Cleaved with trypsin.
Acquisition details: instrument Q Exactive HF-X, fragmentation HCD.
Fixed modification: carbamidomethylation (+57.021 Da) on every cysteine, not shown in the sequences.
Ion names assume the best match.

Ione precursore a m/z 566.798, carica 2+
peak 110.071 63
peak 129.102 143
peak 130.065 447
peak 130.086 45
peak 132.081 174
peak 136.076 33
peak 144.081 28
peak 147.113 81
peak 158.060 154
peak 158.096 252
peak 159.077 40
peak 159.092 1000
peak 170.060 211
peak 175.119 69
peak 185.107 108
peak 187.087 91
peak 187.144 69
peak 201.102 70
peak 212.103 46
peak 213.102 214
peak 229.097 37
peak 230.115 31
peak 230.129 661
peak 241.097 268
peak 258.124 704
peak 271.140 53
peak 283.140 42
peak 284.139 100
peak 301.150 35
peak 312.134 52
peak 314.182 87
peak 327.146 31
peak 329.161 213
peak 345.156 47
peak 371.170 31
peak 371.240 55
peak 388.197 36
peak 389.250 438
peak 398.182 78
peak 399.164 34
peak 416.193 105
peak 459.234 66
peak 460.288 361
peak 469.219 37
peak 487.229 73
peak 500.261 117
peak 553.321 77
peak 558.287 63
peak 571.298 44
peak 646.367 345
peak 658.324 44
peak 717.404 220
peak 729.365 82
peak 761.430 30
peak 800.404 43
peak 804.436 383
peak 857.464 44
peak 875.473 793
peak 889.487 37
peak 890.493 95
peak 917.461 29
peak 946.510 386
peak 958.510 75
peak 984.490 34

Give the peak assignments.
* 129.102 = y1-H2O
* 130.086 = y1-NH3
* 147.113 = y1
* 159.077 = internal AS
* 159.092 = immonium W
* 212.103 = internal AAS-H2O
* 230.115 = internal AAS
* 230.129 = a2
* 258.124 = b2
* 301.150 = internal AASA
* 314.182 = internal AK[GG]
* 327.146 = internal SAW-H2O
* 329.161 = b3
* 345.156 = internal SAW
* 371.240 = y2-H2O
* 388.197 = a4
* 389.250 = y2
* 398.182 = b4-H2O
* 416.193 = b4
* 459.234 = a5
* 460.288 = y3
* 469.219 = b5-H2O
* 487.229 = b5
* 500.261 = internal WAK[GG]
* 558.287 = precursor-NH3++
* 571.298 = internal AWAK[GG]
* 646.367 = y4
* 717.404 = y5
* 804.436 = y6
* 857.464 = y7-H2O
* 875.473 = y7
* 946.510 = y8

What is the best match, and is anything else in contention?
1. WAASAWAK[GG]K (confidence 99%)

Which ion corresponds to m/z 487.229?
Identity of m/z 487.229: b5 - the first 5 residues (WAASA), charge 1+.

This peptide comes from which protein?
Ribosomal protein (A0A0F7SLH7), residues 108 to 116.

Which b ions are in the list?
b2, b3, b4 and b5.